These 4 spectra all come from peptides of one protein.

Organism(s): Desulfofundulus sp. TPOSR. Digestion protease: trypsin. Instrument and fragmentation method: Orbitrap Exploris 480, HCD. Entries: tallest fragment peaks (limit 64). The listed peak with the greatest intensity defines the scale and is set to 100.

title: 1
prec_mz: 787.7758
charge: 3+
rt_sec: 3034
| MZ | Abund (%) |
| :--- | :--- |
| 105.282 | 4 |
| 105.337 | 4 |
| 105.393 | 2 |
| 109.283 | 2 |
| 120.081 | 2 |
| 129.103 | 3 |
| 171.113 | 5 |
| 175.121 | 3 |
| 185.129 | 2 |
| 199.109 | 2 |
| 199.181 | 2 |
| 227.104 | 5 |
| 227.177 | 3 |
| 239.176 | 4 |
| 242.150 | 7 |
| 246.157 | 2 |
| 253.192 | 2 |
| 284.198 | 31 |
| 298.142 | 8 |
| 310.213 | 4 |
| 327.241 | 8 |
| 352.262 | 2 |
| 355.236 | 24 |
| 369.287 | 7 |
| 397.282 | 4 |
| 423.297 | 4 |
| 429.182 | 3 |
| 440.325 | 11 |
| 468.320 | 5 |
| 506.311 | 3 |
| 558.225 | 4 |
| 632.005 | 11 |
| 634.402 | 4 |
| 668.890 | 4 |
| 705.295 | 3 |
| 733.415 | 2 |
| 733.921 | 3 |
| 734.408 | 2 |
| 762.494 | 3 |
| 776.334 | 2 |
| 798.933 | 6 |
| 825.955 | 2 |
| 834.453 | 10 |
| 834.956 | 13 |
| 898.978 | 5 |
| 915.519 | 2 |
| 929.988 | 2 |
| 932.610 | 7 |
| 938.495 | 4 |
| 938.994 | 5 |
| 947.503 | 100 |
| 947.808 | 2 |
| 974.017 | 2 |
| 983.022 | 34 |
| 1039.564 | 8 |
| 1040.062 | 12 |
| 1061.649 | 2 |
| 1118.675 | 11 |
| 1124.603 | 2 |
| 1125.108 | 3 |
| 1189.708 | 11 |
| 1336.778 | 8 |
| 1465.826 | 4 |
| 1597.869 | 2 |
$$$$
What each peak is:
m/z 175.12: y1
m/z 246.16: y2
m/z 506.31: y4
m/z 634.40: y5
m/z 762.49: y6
m/z 932.61: y8
m/z 1061.65: y9
m/z 1118.68: y10
m/z 1189.71: y11
m/z 1336.78: y12
m/z 668.89: y12++
m/z 1465.83: y13
m/z 733.42: y13++
m/z 798.93: y14++
m/z 834.45: y15++
m/z 898.98: y16++
m/z 947.50: y17++
m/z 983.02: y18++
m/z 1039.56: y19++
m/z 171.11: b2
m/z 284.20: b3
m/z 397.28: b4
m/z 468.32: b5
m/z 938.50: y17-H2O++
m/z 938.99: y17-NH3++
m/z 974.02: y18-H2O++
m/z 369.29: a4
m/z 440.33: a5
m/z 185.13: int(LA)
m/z 199.11: int(PE-CO)
m/z 199.18: int(LL-CO)
m/z 227.10: int(PE)
m/z 227.18: int(LL)
m/z 298.14: int(APE)
m/z 355.24: int(GLLA)
m/z 429.18: int(PEAM)
m/z 558.23: int(PEAME)
m/z 705.30: int(PEAMEF)
m/z 120.08: imm F
m/z 733.92: y13++ 13C
m/z 834.96: y15++ 13C
m/z 1040.06: y19++ 13C
Peptide candidates:
1. LGLLAPEAMEFAGEGLKKFLAR	99%

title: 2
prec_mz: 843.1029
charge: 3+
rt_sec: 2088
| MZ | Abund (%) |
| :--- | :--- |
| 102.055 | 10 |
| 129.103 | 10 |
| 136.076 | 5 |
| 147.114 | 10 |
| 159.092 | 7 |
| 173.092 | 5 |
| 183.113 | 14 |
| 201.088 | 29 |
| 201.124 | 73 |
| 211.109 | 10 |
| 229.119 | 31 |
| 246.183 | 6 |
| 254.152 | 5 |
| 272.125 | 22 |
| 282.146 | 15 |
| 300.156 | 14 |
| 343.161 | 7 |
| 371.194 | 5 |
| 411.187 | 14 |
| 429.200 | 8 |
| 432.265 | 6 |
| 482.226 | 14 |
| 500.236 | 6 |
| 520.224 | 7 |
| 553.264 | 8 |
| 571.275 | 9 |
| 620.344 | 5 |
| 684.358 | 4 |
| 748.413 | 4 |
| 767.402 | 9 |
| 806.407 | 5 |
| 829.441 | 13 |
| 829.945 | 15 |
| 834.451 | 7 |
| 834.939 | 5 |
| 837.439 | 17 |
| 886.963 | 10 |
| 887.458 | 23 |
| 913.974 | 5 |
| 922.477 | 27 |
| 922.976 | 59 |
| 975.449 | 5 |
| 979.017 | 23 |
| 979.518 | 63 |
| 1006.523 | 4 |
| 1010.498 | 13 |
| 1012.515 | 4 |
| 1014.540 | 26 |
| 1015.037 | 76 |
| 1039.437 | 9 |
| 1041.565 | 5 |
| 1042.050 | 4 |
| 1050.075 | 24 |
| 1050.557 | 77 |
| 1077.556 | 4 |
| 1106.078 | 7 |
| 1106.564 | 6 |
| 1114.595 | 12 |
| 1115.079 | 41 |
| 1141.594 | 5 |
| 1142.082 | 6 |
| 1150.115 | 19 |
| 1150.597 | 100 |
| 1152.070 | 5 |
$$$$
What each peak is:
m/z 147.11: y1
m/z 246.18: y2
m/z 432.27: y3
m/z 620.34: y5
m/z 806.41: y7
m/z 1010.50: y9
m/z 829.44: y14++
m/z 886.96: y15++
m/z 922.48: y16++
m/z 979.02: y17++
m/z 1014.54: y18++
m/z 229.12: b2
m/z 300.16: b3
m/z 429.20: b4
m/z 500.24: b5
m/z 571.28: b6
m/z 684.36: b7
m/z 129.10: y1-H2O
m/z 211.11: b2-H2O
m/z 282.15: b3-H2O
m/z 411.19: b4-H2O
m/z 482.23: b5-H2O
m/z 553.26: b6-H2O
m/z 102.06: a1
m/z 201.12: a2
m/z 272.13: int(AEA)
m/z 343.16: int(AEAA)
m/z 371.19: int(VAEA)
m/z 136.08: imm Y
m/z 159.09: imm W
m/z 829.95: y14++ 13C
m/z 922.98: y16++ 13C
Peptide candidates:
1. EVAEAALADYSRLKGFGESTWVK	99%

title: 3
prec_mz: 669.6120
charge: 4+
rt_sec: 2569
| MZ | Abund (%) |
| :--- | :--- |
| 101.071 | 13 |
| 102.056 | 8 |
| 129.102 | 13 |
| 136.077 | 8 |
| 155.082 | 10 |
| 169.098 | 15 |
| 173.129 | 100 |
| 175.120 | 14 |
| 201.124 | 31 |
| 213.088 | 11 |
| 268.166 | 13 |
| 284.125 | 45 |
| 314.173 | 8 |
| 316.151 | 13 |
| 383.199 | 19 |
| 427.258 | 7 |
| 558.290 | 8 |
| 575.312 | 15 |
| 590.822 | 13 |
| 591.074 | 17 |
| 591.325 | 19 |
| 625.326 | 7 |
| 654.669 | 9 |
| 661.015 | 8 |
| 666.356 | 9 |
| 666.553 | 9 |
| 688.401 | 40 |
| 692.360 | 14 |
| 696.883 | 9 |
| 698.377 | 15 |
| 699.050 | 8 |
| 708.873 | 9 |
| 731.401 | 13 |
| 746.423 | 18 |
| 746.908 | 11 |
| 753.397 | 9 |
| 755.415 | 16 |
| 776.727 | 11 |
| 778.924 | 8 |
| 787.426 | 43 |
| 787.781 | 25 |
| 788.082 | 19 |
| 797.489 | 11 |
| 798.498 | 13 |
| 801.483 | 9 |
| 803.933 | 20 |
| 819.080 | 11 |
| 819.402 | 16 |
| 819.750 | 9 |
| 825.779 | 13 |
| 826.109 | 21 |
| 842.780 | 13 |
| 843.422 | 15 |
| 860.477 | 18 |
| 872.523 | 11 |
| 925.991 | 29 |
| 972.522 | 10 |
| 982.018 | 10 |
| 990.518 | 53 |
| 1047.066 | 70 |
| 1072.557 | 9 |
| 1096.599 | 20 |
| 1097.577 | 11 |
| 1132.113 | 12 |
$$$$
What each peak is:
m/z 175.12: y1
m/z 696.88: y12++
m/z 746.42: y13++
m/z 803.93: y14++
m/z 860.48: y15++
m/z 925.99: y16++
m/z 990.52: y17++
m/z 1047.07: y18++
m/z 698.38: y18+++
m/z 1096.60: y19++
m/z 731.40: y19+++
m/z 1132.11: y20++
m/z 787.43: y21+++
m/z 590.82: y21++++
m/z 825.78: y22+++
m/z 201.12: b2
m/z 316.15: b3
m/z 982.02: y17-NH3++
m/z 173.13: a2
m/z 169.10: int(PA)
m/z 213.09: int(DP)
m/z 268.17: int(PAV)
m/z 284.13: int(DPA)
m/z 102.06: imm E
m/z 591.07: y21++++ 13C
m/z 591.33: y21++++ 13C2
m/z 826.11: y22+++ 13C
Peptide candidates:
1. SIDPAVLEMIDVAKERGVITTFDR	99%

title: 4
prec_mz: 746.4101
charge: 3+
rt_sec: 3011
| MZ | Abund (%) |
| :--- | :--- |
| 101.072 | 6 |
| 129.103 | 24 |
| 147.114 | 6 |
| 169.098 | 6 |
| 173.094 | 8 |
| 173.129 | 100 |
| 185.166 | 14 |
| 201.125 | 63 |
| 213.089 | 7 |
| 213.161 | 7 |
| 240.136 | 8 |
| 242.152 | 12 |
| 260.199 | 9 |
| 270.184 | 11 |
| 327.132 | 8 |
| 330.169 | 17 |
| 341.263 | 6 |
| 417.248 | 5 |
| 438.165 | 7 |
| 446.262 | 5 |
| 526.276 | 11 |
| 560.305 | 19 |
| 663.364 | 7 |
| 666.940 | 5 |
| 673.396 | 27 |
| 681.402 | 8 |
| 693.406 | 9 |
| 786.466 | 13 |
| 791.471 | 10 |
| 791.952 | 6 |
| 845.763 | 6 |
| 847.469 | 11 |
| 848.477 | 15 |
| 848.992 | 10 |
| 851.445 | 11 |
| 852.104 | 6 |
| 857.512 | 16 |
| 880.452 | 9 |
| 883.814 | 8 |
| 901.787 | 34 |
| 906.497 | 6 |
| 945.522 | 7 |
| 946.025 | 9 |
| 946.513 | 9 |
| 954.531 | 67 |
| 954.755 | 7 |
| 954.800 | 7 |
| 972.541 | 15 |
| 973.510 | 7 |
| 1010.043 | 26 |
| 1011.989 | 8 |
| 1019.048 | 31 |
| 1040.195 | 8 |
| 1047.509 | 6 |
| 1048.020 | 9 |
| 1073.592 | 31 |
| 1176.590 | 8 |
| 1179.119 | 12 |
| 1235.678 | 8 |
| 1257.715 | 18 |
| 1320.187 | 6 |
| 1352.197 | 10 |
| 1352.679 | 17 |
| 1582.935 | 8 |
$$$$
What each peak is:
m/z 147.11: y1
m/z 260.20: y2
m/z 446.26: y4
m/z 560.31: y5
m/z 673.40: y6
m/z 786.47: y7
m/z 857.51: y8
m/z 972.54: y9
m/z 1073.59: y10
m/z 1257.72: y12
m/z 693.41: y13++
m/z 791.47: y15++
m/z 848.48: y16++
m/z 954.53: y18++
m/z 1019.05: y19++
m/z 201.13: b2
m/z 330.17: b3
m/z 526.28: b10++
m/z 129.10: y1-H2O
m/z 945.52: y18-H2O++
m/z 946.03: y18-NH3++
m/z 1010.04: y19-H2O++
m/z 173.13: a2
m/z 213.09: int(PD)
m/z 327.13: int(PDN)
Peptide candidates:
1. TVEPDNPVKALTDAILNGELK	99%

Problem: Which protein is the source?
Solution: Carbon monoxide dehydrogenase (SAMN02745219_00985, A0A1M6DNM0, Desulfofundulus thermosubterraneus).

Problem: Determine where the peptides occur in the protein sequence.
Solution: SIDPAVLEMIDVAKERGVITTFDR (28-51), EVAEAALADYSRLKGFGESTWVK (165-187), TVEPDNPVKALTDAILNGELK (440-460), LGLLAPEAMEFAGEGLKKFLAR (506-527).

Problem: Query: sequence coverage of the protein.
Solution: 90/671 residues (13%).